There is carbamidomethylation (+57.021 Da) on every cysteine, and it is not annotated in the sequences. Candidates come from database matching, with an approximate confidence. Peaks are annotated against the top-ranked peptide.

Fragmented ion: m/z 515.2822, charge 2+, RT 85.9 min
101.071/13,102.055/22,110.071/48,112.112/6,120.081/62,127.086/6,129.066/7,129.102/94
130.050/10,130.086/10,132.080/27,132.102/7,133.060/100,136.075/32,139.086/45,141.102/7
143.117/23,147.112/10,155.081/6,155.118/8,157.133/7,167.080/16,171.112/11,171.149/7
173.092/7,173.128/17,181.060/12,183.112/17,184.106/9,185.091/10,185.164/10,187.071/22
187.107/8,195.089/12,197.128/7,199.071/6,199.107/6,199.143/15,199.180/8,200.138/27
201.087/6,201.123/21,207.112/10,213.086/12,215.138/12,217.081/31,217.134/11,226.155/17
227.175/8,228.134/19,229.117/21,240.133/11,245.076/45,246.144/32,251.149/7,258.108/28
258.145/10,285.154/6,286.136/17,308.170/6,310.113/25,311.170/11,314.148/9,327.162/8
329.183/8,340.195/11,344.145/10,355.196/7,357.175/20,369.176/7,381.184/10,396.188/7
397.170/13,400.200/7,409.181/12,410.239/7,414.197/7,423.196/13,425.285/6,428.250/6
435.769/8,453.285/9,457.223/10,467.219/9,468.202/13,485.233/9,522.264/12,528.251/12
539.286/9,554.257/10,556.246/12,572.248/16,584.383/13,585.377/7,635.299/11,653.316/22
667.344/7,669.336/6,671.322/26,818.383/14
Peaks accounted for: 133.06 y1+ | 246.14 y2+ | 228.13 b2+ | 285.15 b3+ | 414.20 b4+ | 485.23 b5+ | 229.12 y2-NH3+ | 428.25 y4-H2O+ | 396.19 b4-H2O+ | 397.17 b4-NH3+ | 467.22 b5-H2O+ | 101.07 a1+ | 200.14 a2+ | 102.06 imm E
Best hit: QVGEAVSILN (0.99)
Mods: none; Formula: C44H76N12O16; Explained intensity: 19%; Backbone bonds with an ion: 6 of 9; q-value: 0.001; Observed mass: 1028.550 Da; Specificity: one end was not made by the enzyme; Residues whose order the peaks leave open: Q1-V2, V6-I8

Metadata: Sample origin: Bacillus subtilis subsp. subtilis str. 168. Recorded for this sample: strain: 168 trp+; material: cells (intracellular proteins); extract: Lys-C digest; method: Q Exactive, HCD. MS/MS fragmentation: HCD.